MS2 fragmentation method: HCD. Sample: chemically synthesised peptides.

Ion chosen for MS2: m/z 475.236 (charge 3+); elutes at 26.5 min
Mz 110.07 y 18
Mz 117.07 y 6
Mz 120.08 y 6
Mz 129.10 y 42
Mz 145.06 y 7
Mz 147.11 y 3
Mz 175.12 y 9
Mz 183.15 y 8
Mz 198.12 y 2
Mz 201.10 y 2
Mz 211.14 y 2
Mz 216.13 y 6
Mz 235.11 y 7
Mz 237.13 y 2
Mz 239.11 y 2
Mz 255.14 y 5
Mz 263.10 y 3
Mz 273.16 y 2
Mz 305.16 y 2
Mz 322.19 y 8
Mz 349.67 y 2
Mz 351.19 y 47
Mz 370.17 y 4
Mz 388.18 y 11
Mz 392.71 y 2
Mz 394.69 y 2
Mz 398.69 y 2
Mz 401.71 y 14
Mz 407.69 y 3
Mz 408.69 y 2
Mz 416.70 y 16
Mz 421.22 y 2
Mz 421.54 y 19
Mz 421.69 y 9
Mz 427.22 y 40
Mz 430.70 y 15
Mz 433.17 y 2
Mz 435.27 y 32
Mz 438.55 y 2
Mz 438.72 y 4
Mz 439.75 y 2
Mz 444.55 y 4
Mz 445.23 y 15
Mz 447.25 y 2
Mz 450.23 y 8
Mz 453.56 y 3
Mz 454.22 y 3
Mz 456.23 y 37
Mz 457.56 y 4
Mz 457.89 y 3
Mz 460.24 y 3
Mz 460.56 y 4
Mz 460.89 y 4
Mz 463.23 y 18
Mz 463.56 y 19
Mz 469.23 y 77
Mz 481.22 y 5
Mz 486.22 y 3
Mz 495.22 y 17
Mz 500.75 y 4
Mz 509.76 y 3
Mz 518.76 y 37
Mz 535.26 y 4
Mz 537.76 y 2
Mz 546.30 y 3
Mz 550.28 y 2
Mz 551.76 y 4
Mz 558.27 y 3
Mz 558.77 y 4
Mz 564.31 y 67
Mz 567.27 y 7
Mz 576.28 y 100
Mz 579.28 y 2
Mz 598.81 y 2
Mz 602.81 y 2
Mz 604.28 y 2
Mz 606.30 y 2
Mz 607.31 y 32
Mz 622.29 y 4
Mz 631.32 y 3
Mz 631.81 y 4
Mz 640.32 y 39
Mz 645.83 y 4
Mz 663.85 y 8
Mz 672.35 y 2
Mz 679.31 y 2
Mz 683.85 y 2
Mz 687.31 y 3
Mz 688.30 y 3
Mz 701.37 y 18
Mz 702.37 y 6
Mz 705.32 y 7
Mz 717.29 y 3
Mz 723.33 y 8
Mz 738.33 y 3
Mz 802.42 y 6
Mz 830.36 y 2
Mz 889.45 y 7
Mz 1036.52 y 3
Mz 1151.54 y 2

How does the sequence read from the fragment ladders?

With m/z 475.236 and charge 3+, the precursor has a neutral mass of 1422.686 Da.

y series | from C-terminus | start H2O + H+ (19.018):
y1 175.12: +156.10 = R
y2 322.19: +147.07 = F
y3 435.27: +113.08 = L/I
y4 564.31: +129.04 = E
y5 701.37: +137.06 = H
y6 802.42: +101.05 = T
y7 889.45: +87.03 = S
y8 1036.52: +147.07 = F
From the last y ion to the whole peptide (MH+): 387.17 = a gap that this step does not resolve

b series (read from the N-terminus; start 1.007, a proton):
b2 145.06: +144.05 = a gap (could be G + S, in either order)
b3 273.16: +128.10 = K
b4 388.18: +115.02 = D
b5 535.26: +147.08 = F
b6 622.29: +87.03 = S
b7 723.33: +101.04 = T

Result: <gap 144.05>KDFSTHELFR, incomplete where a mass is shown. L is written for L/I.

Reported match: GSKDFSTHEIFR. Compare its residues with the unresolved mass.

GS accounts for the 144.05 gap (calc. 144.053).
Total: 1422.689 Da calculated, 1422.686 Da from the precursor.

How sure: 99%
Fragment matches:
576.28 → y9++
469.23 → prec-H2O+++
564.31 → y4
351.19 → y5++
427.22 → y10+++
640.32 → y10++
518.76 → y8++
456.23 → y11+++
435.27 → y3
701.37 → y5
110.07 → imm(H)
495.22 → b9++
445.23 → y7++
430.70 → b8++
401.71 → y6++
388.18 → b4
175.12 → y1
421.69 → b8-H2O++
322.19 → y2
723.33 → b7
145.06 → b2
235.11 → FS internal
567.27 → y9-H2O++
889.45 → y7
705.32 → b7-H2O
117.07 → a2
216.13 → SK internal
802.42 → y6
120.08 → imm(F)
255.14 → b3-H2O
551.76 → b10++
535.26 → b5
631.81 → y10-NH3++
370.17 → b4-H2O
622.29 → b6
263.10 → DF internal
509.76 → y8-H2O++
486.22 → b9-H2O++
631.32 → y10-H2O++
1036.52 → y8
546.30 → y4-H2O
198.12 → SK-H2O internal
273.16 → b3
305.16 → y2-NH3
604.28 → b6-H2O
392.71 → y6-H2O++
683.85 → y11++
239.11 → TH internal